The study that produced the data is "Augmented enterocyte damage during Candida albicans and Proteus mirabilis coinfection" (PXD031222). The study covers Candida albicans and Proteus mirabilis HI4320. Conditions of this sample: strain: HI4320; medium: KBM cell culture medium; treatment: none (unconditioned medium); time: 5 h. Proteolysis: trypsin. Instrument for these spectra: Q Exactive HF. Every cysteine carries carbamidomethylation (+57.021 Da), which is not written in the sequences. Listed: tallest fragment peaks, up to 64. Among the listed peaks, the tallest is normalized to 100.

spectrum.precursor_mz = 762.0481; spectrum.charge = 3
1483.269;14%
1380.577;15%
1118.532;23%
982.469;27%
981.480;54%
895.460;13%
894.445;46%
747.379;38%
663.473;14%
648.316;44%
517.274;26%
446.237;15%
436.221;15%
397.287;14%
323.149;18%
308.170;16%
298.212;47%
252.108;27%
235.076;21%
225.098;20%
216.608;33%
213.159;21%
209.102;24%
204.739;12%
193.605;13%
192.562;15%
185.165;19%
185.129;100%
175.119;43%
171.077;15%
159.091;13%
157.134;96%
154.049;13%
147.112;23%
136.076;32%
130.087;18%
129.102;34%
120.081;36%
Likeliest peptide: AIIVAHNANFDHSFVMAAAER
Match confidence: 0.99
Modified residues: none
Bonds covered: 11 of 20
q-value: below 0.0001
Protein match: Ribonuclease T (rnt, B4EWM3)
Position in protein: 115-135
Species: Proteus mirabilis
Residues the ladder does not order: A1-I2, A5-D11, A18-E20
Ions assigned:
mz,ion
120.081,immonium F
157.134,a2
175.119,y1
185.129,b2
185.165,internal IV-CO
209.102,internal AH
213.159,internal IV
225.098,internal HS
252.108,internal HN
298.212,b3
308.170,internal VAH
323.149,internal AHN
397.287,b4
446.237,y4
517.274,y5
648.316,y6
747.379,y7
894.445,y8
981.480,y9
982.469,b19-NH3(2+)
1118.532,y10